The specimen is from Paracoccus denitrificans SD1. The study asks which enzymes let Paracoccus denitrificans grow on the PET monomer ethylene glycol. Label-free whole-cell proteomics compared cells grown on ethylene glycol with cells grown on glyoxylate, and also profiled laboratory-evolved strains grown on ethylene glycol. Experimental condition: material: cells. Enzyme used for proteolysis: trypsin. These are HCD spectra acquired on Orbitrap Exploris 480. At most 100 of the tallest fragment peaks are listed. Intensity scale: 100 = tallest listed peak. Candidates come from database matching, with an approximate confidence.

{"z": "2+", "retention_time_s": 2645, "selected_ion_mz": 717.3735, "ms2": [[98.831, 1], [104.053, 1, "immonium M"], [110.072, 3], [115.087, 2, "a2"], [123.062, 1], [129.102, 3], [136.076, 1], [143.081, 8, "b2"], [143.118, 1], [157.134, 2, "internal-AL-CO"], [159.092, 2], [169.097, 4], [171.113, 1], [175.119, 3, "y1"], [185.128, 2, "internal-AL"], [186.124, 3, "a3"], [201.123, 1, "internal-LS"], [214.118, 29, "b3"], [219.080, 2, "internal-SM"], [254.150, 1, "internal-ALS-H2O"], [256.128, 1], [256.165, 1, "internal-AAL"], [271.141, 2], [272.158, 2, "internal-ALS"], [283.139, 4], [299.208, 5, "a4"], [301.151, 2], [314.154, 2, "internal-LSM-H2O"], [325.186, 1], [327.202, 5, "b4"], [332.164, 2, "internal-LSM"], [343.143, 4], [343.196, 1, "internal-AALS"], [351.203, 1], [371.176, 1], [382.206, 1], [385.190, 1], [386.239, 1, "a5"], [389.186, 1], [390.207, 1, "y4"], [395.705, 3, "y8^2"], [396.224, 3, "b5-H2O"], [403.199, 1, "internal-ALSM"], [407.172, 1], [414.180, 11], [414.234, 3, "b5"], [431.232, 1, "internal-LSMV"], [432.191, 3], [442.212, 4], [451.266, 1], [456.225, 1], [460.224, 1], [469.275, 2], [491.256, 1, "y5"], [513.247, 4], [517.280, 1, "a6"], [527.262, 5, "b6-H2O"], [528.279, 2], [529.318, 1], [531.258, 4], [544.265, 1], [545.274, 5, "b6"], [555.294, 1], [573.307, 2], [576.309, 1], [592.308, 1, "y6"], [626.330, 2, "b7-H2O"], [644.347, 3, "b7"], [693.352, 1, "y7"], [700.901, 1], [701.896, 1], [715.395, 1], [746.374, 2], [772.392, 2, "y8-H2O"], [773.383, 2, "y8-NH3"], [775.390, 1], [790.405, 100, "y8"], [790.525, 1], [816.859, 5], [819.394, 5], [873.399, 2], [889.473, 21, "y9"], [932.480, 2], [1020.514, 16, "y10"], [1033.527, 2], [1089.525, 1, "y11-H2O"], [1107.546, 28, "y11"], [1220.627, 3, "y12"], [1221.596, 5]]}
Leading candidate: AAALSMVPTTTSAGR [very strong, 99%]
Precursor mass error: -1.4 ppm
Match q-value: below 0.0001
Protein: Glyceraldehyde-3-phosphate dehydrogenase, type I (Pden_1060, A1B0X5)
Location: 201-215
Taxon: Paracoccus denitrificans
Measured neutral mass: 1432.732 Da